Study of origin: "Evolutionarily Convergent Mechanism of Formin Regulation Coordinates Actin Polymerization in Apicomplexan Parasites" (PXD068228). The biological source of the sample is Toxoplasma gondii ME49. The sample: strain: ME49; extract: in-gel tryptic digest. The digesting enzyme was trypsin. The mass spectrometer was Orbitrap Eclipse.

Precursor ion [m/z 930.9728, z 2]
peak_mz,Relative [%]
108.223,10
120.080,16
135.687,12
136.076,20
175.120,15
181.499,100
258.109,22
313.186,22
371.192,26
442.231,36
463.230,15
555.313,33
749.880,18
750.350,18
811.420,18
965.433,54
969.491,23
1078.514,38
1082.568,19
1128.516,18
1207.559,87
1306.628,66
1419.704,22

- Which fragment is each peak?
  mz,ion
463.230,y4
750.350,y7 +DAT
965.433,y9 +TN
1078.514,y10 +I
1207.559,y11 +E
1306.628,y12 +V
1419.704,y13 +L
313.186,b3 +ALQ
442.231,b4 +E
555.313,b5 +L
258.109,internal QE
371.192,internal LQE

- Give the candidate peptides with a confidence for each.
  ALQELVEITNDATMANK
P(correct): 0.99
Other possibilities: none

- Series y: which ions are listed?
  y4, y7, y9, y10, y11, y12 and y13.